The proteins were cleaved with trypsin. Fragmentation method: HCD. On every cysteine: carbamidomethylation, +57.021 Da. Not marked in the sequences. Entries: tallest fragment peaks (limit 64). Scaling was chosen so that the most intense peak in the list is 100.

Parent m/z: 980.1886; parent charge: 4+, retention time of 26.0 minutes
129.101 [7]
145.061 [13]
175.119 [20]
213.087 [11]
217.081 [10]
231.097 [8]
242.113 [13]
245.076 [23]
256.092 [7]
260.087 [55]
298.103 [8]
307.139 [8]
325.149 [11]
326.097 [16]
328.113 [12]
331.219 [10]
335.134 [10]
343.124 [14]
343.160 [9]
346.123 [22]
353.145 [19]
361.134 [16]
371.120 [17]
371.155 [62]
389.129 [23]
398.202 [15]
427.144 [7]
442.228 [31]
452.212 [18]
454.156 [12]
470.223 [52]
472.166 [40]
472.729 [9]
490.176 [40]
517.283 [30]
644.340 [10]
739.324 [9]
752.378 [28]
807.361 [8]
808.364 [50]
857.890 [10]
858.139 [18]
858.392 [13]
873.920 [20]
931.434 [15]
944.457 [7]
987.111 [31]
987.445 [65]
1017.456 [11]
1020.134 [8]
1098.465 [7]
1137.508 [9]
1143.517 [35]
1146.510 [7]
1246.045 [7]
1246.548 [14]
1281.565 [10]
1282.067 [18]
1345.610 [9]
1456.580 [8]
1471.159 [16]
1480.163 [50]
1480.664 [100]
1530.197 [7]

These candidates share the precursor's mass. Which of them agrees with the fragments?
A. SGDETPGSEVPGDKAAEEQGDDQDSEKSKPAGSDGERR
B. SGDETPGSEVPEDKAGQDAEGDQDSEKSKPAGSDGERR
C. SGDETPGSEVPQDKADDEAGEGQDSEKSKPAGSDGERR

SGDETPGSEVPGDKAAEEQGDDQDSEKSKPAGSDGERR, choice A. Number of matched b and y ions: 22 for A, 17 for B and 18 for C.

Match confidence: secure, 99%
What each peak is: 145.061: b2, 175.119: y1, 213.087: int ET-H2O, 217.081: int SE, 231.097: int ET, 242.113: int PGS, 245.076: int DE, 260.087: b3, 328.113: int DET-H2O, 331.219: y2, 343.160: int TPGS, 346.123: int DET, 361.134: a4, 371.120: b4-H2O, 371.155: int PGSE, 389.129: b4, 398.202: int PGDK, 470.223: int PGSEV, 472.166: b5-H2O, 472.729: y9++, 490.176: b5, 517.283: y4, 644.340: y12++, 752.378: y14++, 807.361: y22+++, 873.920: y16++, 931.434: y17++, 944.457: y9, 987.111: y28+++, 987.445: y28+++ 13C, 1017.456: y19++, 1020.134: y29+++, 1143.517: y33+++, 1246.045: y23++, 1246.548: y23++ 13C, 1281.565: y24++, 1282.067: y24++ 13C, 1345.610: y25++, 1471.159: y28-H2O++, 1480.163: y28++, 1480.664: b16-H2O